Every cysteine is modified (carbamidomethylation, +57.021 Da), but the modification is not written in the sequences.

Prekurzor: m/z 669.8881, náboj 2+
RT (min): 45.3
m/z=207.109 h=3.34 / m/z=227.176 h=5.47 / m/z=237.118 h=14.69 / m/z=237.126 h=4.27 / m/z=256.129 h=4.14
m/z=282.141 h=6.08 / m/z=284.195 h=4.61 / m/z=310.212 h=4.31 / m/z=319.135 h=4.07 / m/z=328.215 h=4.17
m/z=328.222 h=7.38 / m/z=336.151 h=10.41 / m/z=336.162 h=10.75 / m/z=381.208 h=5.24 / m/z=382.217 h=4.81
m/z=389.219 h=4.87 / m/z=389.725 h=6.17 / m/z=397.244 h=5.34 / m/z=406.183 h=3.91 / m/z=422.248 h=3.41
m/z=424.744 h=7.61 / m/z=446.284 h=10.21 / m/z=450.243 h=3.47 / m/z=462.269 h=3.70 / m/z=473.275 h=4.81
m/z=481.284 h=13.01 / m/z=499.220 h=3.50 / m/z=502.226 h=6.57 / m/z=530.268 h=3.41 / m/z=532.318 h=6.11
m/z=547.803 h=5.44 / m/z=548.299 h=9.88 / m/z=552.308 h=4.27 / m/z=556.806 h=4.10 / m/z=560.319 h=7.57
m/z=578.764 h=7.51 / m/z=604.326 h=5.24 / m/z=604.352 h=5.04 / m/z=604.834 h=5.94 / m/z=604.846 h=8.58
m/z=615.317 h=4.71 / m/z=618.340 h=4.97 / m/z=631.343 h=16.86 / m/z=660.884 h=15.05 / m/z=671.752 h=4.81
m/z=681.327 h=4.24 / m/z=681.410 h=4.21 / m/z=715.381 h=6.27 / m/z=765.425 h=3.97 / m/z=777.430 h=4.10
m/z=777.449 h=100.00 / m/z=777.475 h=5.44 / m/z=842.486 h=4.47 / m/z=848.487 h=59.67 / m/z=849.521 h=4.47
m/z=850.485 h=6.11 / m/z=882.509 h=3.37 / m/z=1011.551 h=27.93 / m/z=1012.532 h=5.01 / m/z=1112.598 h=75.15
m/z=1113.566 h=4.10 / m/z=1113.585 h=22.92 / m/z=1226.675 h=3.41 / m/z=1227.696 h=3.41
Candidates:
* ILTYAPSIVYAK, 0.90
Molecular formula: C65H103N13O17; Calculated mass: 1337.7595 Da; Error: +1.6 ppm; Bond coverage: 5 of 11; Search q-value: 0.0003; Protein match: Chromosome partition protein Smc (NEF87_003522, A0ABY6HUP1); Location: 512-523; Organism: Candidatus Lokiarchaeum; Observed mass: 1337.762 Da
Explained peaks: y3+ 381.208, y7+ 777.449, y8+ 848.487, y8++ 424.744, y9+ 1011.551, y10+ 1112.598, y10++ 556.806, b2+ 227.176, b3+ 328.222, y4-H2O+ 462.269, y10-H2O++ 547.803, y10-NH3++ 548.299, y11-NH3++ 604.834, b3-H2O+ 310.212, b4-H2O+ 473.275, precursor-H2O++ 660.884, int. APS 256.129, int. PSIV 397.244, int. PSIVYA 631.343

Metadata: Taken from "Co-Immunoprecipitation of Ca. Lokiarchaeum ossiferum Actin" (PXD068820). The sample material stems from Candidatus Lokiarchaeum ossiferum. Conditions of this sample: material: formaldehyde-crosslinked cell lysate; treatment: anti-Lokiactin antibody pull-down; extract: immunoprecipitation, on-bead digest. The proteins were cleaved with trypsin. Acquired on timsTOF HT.